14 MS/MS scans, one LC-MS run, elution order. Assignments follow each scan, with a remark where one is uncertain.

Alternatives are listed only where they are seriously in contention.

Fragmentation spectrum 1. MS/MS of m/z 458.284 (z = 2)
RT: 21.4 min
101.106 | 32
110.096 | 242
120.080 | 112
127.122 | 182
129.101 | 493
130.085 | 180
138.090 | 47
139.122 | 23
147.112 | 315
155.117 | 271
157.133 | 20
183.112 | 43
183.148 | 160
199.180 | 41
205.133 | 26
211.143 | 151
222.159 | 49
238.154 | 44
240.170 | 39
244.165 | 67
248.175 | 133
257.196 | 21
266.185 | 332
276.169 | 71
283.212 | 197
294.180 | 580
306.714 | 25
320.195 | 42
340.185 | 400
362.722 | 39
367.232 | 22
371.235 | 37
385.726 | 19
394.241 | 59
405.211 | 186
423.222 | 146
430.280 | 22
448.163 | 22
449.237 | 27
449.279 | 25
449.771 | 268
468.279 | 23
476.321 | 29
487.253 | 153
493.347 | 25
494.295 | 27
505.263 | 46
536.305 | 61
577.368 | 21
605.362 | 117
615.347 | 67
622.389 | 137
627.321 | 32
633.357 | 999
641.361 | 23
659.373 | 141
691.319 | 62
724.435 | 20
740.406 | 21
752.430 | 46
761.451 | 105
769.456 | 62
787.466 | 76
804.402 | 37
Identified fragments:
mz,ion
147.112,y1 +K
294.180,y2 +F
423.222,y3 +E
536.305,y4 +I
633.357,y5 +P
761.451,y6 +K
155.117,b1 +(+26.02)-K
283.212,b2 +K
493.347,b4 +PI
622.389,b5 +E
769.456,b6 +F
129.101,y1-18
130.085,y1-17
276.169,y2-18
405.211,y3-18
615.347,y5-18
266.185,b2-17
476.321,b4-17
605.362,b5-17
752.430,b6-17
127.122,a1
449.279,prec-18(2+)
449.771,prec-17(2+)
183.148,internal PI-28
211.143,internal PI
340.185,internal PIE
468.279,internal KPIE
487.253,internal PIEF
101.106,Imm-K
120.080,Imm-F
Match: (+26.02)-KKPIEFK
Reliability: 85%
Lower-ranked matches: other (15%)

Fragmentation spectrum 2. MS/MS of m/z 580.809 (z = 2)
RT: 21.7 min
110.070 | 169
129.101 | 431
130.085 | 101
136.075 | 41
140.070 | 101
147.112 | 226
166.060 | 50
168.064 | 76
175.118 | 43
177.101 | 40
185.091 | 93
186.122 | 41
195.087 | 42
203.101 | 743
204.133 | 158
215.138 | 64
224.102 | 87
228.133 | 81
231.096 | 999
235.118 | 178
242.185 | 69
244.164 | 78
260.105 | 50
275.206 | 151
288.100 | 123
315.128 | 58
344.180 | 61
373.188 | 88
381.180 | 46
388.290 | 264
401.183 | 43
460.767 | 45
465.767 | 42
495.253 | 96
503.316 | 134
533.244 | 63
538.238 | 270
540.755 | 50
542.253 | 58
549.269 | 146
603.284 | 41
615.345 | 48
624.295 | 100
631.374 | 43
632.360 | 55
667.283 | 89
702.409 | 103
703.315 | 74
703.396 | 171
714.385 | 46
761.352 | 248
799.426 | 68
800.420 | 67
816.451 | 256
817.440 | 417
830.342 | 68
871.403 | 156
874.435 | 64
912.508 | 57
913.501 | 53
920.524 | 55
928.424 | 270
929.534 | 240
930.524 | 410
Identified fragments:
mz,ion
147.112,y1 +K
275.206,y2 +K
388.290,y3 +L
503.316,y4 +N(+0.98)
632.360,y5 +E
703.396,y6 +A
817.440,y7 +N
930.524,y8 +I
465.767,y8(2+)
231.096,b2 +TE
344.180,b3 +I
129.101,y1-18
130.085,y1-17
799.426,y7-18
912.508,y8-18
913.501,y8-17
203.101,a2
228.133,internal IN
242.185,internal LK
315.128,internal NAE
Match: TEINAEN(+0.98)LKK
Reliability: 99%

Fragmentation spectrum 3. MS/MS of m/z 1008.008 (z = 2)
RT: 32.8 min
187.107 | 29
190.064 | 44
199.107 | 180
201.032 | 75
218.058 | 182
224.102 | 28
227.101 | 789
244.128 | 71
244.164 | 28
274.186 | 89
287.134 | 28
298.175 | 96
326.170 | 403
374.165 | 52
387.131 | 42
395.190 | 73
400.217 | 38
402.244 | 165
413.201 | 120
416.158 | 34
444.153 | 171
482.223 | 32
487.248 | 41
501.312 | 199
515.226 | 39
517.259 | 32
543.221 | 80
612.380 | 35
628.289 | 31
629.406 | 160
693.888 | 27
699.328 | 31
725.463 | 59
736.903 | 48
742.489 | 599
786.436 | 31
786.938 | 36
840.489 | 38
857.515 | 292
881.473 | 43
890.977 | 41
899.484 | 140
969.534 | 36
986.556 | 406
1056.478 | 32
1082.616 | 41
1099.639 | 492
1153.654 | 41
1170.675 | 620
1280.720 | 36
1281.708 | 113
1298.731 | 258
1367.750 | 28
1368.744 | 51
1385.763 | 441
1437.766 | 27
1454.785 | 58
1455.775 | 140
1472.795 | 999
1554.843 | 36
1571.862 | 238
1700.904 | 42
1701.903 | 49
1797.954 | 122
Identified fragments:
mz,ion
274.186,y2 +AR(+28.03)
402.244,y3 +Q
501.312,y4 +V
629.406,y5 +K
742.489,y6 +L
857.515,y7 +D
986.556,y8 +E
1099.639,y9 +L
1170.675,y10 +A
1298.731,y11 +Q
1385.763,y12 +S
1472.795,y13 +S
736.903,y13(2+)
1571.862,y14 +V
786.436,y14(2+)
1700.904,y15 +E
1797.954,y16 +P
899.484,y16(2+)
218.058,b2 +GC(+57.02)
444.153,b4 +PE
543.221,b5 +V
612.380,y5-17
725.463,y6-17
840.489,y7-17
969.534,y8-17
1082.616,y9-17
1153.654,y10-17
1280.720,y11-18
1281.708,y11-17
1367.750,y12-18
1368.744,y12-17
1454.785,y13-18
1455.775,y13-17
1554.843,y14-17
890.977,y16-17(2+)
190.064,a2
416.158,a4
515.226,a5
187.107,internal VS
199.107,internal PE-28
227.101,internal PE
287.134,internal SQA
326.170,internal PEV
374.165,internal SSQA
387.131,internal C(+57.02)PE
400.217,internal SQAL
413.201,internal PEVS
628.289,internal PEVSSQ
786.938,y14(2+) isotope
1701.903,y15 isotope
Match: GC(+57.02)PEVSSQALEDLKVQAR(+28.03)
Reliability: 90%

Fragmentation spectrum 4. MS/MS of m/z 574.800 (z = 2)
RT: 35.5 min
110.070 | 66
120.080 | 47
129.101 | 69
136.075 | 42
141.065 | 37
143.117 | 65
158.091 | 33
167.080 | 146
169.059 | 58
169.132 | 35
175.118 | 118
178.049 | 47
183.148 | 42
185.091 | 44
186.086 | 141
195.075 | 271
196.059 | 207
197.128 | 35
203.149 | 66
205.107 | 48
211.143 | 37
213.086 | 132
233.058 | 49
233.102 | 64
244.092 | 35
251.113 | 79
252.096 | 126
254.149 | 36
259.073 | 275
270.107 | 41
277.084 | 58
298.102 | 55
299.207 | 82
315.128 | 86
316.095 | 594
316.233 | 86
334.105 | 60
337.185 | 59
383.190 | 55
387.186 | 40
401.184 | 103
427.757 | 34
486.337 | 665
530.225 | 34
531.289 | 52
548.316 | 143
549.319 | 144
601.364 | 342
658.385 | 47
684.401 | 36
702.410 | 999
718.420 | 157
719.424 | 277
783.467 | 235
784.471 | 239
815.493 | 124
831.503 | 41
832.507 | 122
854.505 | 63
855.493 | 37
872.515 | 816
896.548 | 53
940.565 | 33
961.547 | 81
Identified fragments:
mz,ion
203.149,y1 +R(+28.03)
316.233,y2 +I
486.337,y4 +GL
601.364,y5 +D
702.410,y6 +T
815.493,y7 +L
872.515,y8 +G
277.084,b2 +EM(+15.99)
334.105,b3 +G
299.207,y2-17
684.401,y6-18
854.505,y8-18
855.493,y8-17
427.757,y8-18(2+)
213.086,b2-64
259.073,b2-18
270.107,b3-64
316.095,b3-18
383.190,b4-64
530.225,b5-18
387.186,internal GLTD
Match: EM(+15.99)GLTDGLIR(+28.03)
Reliability: 80%
Lower-ranked matches: other (20%)

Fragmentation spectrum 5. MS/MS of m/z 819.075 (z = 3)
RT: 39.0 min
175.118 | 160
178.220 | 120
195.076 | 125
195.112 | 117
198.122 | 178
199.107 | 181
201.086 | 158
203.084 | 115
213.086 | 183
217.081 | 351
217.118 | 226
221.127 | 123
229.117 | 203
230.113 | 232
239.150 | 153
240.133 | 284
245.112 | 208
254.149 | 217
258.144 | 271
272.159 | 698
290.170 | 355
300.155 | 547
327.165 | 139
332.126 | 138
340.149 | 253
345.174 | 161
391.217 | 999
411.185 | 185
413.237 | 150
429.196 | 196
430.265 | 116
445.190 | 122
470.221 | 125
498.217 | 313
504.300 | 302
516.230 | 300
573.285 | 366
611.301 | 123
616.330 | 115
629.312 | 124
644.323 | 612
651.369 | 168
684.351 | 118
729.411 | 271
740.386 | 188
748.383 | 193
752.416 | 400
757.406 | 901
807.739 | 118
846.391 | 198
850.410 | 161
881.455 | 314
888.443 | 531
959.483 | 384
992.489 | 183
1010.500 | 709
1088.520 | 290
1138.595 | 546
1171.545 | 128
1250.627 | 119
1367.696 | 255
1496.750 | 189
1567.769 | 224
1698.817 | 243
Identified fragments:
mz,ion
290.170,y2 +E(+14.02)K
391.217,y3 +T
504.300,y4 +L
651.369,y5 +F
752.416,y6 +T
881.455,y7 +E
1010.500,y8 +E
1138.595,y9 +K
1367.696,y11 +TQ
684.351,y11(2+)
1496.750,y12 +E
1567.769,y13 +A
1698.817,y14 +M
345.174,b3 +KSE
573.285,b5 +LD
644.323,b6 +A
757.406,b7 +I
888.443,b8 +M
959.483,b9 +A
1088.520,b10 +E
272.159,y2-18
992.489,y8-18
198.122,b2-18
199.107,b2-17
327.165,b3-18
740.386,b7-17
616.330,a6
729.411,a7
201.086,internal AE
203.084,internal MA
217.081,internal SE
217.118,internal TE(+14.02)-28
229.117,internal LD
230.113,internal TQ
240.133,internal KE-18
245.112,internal TE(+14.02)
258.144,internal KE
300.155,internal LDA
332.126,internal MAE
413.237,internal LDAI
429.196,internal ELDA
445.190,internal SELD
Match: KSELDAIMAETQKEETFLTE(+14.02)K
Reliability: 90%

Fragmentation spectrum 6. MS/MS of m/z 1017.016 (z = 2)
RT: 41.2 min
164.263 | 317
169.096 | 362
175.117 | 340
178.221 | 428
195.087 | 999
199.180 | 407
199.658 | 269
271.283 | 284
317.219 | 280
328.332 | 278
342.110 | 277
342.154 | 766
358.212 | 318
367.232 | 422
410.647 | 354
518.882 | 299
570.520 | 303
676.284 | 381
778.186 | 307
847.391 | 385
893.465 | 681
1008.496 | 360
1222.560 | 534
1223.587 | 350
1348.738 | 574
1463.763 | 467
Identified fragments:
mz,ion
175.117,y1 +R
893.465,y7
1008.496,y8 +D
1348.738,y11 +KLV
1463.763,y12 +D
195.087,b2 +GH
342.154,b3 +F
Match: GHFLDDKLVDE(+14.02)LYGEIR
Reliability: 20%
Lower-ranked matches: GHFLDDKLVDELYGE(+14.02)IR (20%); other (60%)
These differ only in where the modification sits.

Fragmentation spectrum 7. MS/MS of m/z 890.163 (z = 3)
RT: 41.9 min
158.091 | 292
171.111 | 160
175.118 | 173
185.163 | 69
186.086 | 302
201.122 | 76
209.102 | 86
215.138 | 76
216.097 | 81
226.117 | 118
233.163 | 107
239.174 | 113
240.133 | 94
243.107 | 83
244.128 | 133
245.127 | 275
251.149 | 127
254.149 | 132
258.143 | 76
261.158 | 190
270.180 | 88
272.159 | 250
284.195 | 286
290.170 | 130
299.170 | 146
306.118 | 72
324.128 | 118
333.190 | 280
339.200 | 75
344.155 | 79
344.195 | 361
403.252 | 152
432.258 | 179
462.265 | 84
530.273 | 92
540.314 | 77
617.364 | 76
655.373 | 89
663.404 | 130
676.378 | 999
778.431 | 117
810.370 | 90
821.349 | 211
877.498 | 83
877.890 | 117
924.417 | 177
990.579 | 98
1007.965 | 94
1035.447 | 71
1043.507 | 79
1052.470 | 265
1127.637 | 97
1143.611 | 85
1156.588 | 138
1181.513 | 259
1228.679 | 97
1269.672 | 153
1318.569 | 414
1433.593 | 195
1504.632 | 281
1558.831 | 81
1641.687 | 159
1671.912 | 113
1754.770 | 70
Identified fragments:
mz,ion
290.170,y2 +E(+14.02)K
403.252,y3 +L
663.404,y5 +FL
778.431,y6 +D
877.498,y7 +V
990.579,y8 +L
1127.637,y9 +H
1228.679,y10 +T
1558.831,y13 +SDK
1671.912,y14 +L
1143.611,y20(2+)
171.111,b2 +IG
284.195,b3 +I
272.159,y2-18
1269.672,y23-17(2+)
270.180,internal GIV
344.155,internal TNQ
Match: IGIVTNQTGILSDKTHLVDFLLE(+14.02)K
Reliability: 90%

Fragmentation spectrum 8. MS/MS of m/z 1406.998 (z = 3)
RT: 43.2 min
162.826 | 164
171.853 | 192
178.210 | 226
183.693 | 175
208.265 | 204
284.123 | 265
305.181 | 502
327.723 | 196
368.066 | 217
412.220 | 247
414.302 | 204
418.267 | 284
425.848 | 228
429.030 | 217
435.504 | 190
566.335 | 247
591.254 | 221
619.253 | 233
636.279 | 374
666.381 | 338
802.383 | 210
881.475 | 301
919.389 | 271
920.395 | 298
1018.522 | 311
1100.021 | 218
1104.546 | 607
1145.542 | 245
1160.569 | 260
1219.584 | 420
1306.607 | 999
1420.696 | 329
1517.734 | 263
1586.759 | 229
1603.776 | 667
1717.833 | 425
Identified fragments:
mz,ion
305.181,y3 +SAK
418.267,y4 +L
666.381,y6 +TF
1104.546,y10
1219.584,y11 +D
1306.607,y12 +S
1603.776,y15 +PSI
802.383,y15(2+)
1717.833,y16 +N
636.279,b5
919.389,b8 +PAD
1160.569,b10 +KI
1586.759,y15-17
619.253,b5-17
284.123,internal PAD
412.220,internal PADK
920.395,b8 isotope
Match: MKDFNPADKIQDLQYFGEFGGVNPSISDSSTYTFLSAK with an M+1 precursor
Reliability: 90%

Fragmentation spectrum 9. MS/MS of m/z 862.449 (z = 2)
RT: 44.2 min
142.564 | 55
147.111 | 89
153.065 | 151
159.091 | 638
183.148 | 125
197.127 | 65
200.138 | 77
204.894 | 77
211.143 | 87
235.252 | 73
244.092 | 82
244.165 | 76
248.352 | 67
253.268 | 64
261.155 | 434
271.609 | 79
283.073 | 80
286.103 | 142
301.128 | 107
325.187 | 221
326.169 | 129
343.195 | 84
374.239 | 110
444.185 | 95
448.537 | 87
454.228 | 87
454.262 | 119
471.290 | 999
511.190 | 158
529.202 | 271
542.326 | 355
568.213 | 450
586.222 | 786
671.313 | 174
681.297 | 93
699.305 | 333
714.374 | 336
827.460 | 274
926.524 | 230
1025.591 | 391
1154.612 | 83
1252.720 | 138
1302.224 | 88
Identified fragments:
mz,ion
147.111,y1 +K
261.155,y2 +N
374.239,y3 +I
471.290,y4 +P
542.326,y5 +A
714.374,y7 +GD
827.460,y8 +L
926.524,y9 +V
1025.591,y10 +V
1252.720,y13 +GGI
286.103,b3 +(+42.01)-AGD
529.202,b5 +WG
586.222,b6 +G
699.305,b7 +I
454.262,y4-17
153.065,b2-18
511.190,b5-18
568.213,b6-18
681.297,b7-18
671.313,a7
183.148,internal PI-28
211.143,internal PI
244.092,internal GDA
301.128,internal WGG
325.187,internal PIN
159.091,Imm-W
Match: (+42.01)-AGDWGGIVVLGDAPINK
Reliability: 80%
Lower-ranked matches: other (20%)

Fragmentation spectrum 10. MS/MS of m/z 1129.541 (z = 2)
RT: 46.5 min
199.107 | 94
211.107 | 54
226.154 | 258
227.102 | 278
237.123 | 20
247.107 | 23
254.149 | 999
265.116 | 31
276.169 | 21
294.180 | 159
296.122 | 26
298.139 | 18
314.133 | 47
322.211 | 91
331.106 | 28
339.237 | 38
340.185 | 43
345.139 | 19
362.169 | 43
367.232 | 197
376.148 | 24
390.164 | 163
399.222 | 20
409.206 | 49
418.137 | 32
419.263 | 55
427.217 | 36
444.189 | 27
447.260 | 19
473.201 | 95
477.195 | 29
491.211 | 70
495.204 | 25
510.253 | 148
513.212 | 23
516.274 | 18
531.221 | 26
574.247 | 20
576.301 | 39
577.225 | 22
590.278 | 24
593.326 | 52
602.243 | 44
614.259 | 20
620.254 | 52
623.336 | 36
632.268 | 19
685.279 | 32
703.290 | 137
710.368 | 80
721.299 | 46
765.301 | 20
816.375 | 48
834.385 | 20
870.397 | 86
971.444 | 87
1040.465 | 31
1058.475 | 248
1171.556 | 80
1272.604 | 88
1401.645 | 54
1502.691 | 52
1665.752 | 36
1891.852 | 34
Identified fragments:
mz,ion
294.180,y2 +FK
409.206,y3 +D
510.253,y4 +T
623.336,y5 +I
710.368,y6 +S
870.397,y7 +C(+57.02)
971.444,y8 +T
1058.475,y9 +S
1171.556,y10 +I
1272.604,y11 +T
1401.645,y12 +E
1502.691,y13 +T
1665.752,y14 +Y
1891.852,y16 +PE
254.149,b2 +(+26.02)-LN
367.232,b3 +L
593.326,b5 +PE
276.169,y2-18
1040.465,y9-18
237.123,b2-17
447.260,b4-17
576.301,b5-17
226.154,a2
339.237,a3
199.107,internal PE-28
227.102,internal PE
247.107,internal YT-18
265.116,internal YT
340.185,internal LPE
390.164,internal PEY
491.211,internal PEYT
495.204,internal YTET
620.254,internal PEYTE
721.299,internal PEYTET
Match: (+26.02)-LNLPEYTETISTC(+57.02)SITDFK
Reliability: 85%
Lower-ranked matches: other (15%)

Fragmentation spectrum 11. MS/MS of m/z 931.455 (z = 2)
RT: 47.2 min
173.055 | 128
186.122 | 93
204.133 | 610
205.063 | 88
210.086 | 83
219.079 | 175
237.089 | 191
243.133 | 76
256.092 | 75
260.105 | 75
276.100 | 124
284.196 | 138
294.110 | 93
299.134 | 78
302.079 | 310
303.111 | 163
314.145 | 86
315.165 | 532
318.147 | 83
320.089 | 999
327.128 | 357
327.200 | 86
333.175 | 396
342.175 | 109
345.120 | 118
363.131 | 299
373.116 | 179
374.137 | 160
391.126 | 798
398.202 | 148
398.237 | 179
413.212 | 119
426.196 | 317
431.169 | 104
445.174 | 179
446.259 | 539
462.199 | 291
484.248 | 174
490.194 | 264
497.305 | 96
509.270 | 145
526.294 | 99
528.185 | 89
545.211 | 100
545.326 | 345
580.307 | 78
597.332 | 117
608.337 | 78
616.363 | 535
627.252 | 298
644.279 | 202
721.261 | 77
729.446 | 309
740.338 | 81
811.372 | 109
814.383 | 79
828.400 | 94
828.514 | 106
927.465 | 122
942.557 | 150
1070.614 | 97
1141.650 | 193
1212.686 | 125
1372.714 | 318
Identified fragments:
mz,ion
204.133,y2 +GK
333.175,y3 +E
446.259,y4 +I
545.326,y5 +V
616.363,y6 +A
729.446,y7 +I
828.514,y8 +V
942.557,y9 +N
1070.614,y10 +Q
1141.650,y11 +A
1212.686,y12 +A
1372.714,y13 +C(+57.02)
173.055,b2 +N(+0.98)G
320.089,b3 +M(+15.99)
391.126,b4 +A
490.194,b5 +V
721.261,b7 +C(+57.02)A
186.122,y2-18
315.165,y3-18
256.092,b3-64
302.079,b3-18
327.128,b4-64
373.116,b4-18
426.196,b5-64
363.131,a4
462.199,a5
205.063,internal GM(+15.99)
219.079,internal M(+15.99)A
243.133,internal IE
260.105,internal VC(+57.02)
276.100,internal GM(+15.99)A
284.196,internal VIA
303.111,internal C(+57.02)AA
314.145,internal AQN
318.147,internal M(+15.99)AV
327.200,internal NVI
342.175,internal QNV
398.237,internal NVIA
413.212,internal AQNV
431.169,internal C(+57.02)AAQ
Match: N(+0.98)GM(+15.99)AVC(+57.02)AAQNVIAVIEGK
Reliability: 98%

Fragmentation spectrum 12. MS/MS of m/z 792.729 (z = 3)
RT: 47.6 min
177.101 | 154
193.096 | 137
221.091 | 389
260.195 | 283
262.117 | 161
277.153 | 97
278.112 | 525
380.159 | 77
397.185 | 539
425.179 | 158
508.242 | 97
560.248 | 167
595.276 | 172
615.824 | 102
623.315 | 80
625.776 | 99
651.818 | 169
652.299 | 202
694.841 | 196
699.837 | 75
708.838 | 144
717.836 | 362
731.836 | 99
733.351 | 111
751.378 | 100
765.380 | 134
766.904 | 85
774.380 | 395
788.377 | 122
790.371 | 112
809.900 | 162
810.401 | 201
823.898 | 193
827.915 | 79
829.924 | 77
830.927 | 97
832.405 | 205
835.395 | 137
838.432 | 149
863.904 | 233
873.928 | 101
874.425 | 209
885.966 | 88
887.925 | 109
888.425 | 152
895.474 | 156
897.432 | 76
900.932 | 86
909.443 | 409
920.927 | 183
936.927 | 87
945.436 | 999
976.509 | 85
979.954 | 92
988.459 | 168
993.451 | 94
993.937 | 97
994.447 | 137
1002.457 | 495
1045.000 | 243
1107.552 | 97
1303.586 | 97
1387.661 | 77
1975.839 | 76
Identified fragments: -
Match: no peptide assigned

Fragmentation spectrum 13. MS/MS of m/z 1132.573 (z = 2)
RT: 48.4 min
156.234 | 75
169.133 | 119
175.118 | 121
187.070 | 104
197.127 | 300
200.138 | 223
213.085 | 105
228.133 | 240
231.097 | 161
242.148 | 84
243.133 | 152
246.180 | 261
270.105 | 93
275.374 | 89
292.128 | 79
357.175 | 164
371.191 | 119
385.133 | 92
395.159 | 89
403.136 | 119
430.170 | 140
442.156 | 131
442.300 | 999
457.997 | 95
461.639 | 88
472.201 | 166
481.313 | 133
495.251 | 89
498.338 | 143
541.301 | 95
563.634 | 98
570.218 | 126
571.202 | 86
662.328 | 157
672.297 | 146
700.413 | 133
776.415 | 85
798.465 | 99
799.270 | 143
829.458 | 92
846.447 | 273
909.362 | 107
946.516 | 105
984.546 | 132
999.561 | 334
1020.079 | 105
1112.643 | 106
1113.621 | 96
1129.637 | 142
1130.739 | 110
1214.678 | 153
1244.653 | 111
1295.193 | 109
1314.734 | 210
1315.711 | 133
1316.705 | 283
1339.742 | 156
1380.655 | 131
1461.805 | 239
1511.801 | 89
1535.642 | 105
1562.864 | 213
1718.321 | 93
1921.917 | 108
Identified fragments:
mz,ion
175.118,y1 +R
498.338,y4 +PLL
700.413,y6 +AM
829.458,y7 +E
999.561,y9 +GI
1112.643,y10 +L
1314.734,y12 +TT
1461.805,y13 +F
1562.864,y14 +T
481.313,y4-17
385.133,b4-18
442.156,b5-18
371.191,internal GIEA
Match: N(+0.98)GETGELTFTTLGIEAMPLLR
Reliability: 90%

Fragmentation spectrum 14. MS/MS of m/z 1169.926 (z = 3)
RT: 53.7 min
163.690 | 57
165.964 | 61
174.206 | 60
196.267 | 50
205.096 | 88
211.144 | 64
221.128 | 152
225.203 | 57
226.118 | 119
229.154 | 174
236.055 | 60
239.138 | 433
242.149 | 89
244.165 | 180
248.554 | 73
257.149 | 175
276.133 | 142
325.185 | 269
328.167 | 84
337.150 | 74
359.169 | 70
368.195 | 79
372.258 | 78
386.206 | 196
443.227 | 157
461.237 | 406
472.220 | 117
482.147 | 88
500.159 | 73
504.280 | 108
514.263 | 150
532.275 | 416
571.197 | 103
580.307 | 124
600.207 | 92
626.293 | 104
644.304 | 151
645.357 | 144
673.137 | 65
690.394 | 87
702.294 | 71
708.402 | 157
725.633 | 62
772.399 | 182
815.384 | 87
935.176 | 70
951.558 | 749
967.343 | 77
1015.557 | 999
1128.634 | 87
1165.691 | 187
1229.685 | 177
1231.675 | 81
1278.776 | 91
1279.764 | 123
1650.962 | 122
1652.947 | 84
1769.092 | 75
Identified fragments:
mz,ion
244.165,y2 +PK
372.258,y3 +K
1015.557,y9
1128.634,y10 +I
1229.685,y11 +T
257.149,b2 +(+42.01)-LT
461.237,b4 +FG
532.275,b5 +A
645.357,b6 +L
951.558,y9-64
1165.691,y11-64
1278.776,y12-64
1650.962,y15-64
239.138,b2-18
386.206,b3-18
443.227,b4-18
514.263,b5-18
229.154,a2
504.280,a5
205.096,internal FG
211.144,internal IP
226.118,internal PQ
242.149,internal LQ
276.133,internal FGA
325.185,internal PQV
472.220,internal PQVM(+15.99)
644.304,internal PQVM(+15.99)TA
Match: (+42.01)-LTFGALFDGQEGSDEAILQMLTIPQVM(+15.99)TAKPK
Reliability: 40%
Lower-ranked matches: other (60%)

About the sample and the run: Sample species: Flavobacterium johnsoniae UW101. Cells fractionated into membrane, soluble and culture fluid; SDS-PAGE, 12 gel bands excised, in-gel trypsin digestion; label-free LC-MS/MS on Orbitrap Fusion Lumos. Conditions of this sample: strain: UW101; material: soluble fraction; extract: SDS-PAGE gel bands, trypsin digest. Digestion: trypsin. Tandem mass spectra were obtained on Orbitrap Fusion Lumos.